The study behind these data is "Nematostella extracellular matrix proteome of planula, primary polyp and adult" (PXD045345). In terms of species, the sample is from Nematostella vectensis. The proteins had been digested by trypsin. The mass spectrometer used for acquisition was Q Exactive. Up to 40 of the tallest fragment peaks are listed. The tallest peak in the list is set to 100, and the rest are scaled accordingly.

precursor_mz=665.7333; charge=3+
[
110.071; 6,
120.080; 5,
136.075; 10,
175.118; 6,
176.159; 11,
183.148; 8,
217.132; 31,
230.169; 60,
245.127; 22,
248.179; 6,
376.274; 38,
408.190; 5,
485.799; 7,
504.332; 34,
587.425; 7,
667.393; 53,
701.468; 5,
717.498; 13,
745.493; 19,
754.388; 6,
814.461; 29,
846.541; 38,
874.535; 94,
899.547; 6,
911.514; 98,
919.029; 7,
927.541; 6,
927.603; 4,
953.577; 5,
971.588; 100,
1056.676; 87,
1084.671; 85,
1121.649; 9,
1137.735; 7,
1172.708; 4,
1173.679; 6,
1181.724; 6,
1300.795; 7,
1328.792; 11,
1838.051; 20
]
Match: (+229.16)-K(+229.16)GTEPLPFYQK(+229.16)
Conf.: confident
Chemical formula: C86[13C]12H154N17[15N]3O23 | Error: -1.4 ppm | Share of listed intensity explained: 88% | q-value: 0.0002 | Source protein: Mitochondrial dicarboxylate carrier (NEMVEDRAFT_v1g189804, A7SH35) | Protein's organism: Nematostella vectensis
Fragment ions:
b5: 971.588
y5: 911.514
b4: 874.535
a6: 1056.676
b6: 1084.671
whole tag: 230.169
y3: 667.393
a4: 846.541
y1: 376.274
y2: 504.332
internal PF-CO: 217.132
y4: 814.461
internal PF: 245.127
b3: 745.493
a3: 717.498
b8: 1328.792
Y immonium: 136.075
y7: 1121.649
a8: 1300.795
b1: 587.425
b7: 1181.724
internal PFY: 408.190
b5-H2O: 953.577
F immonium: 120.080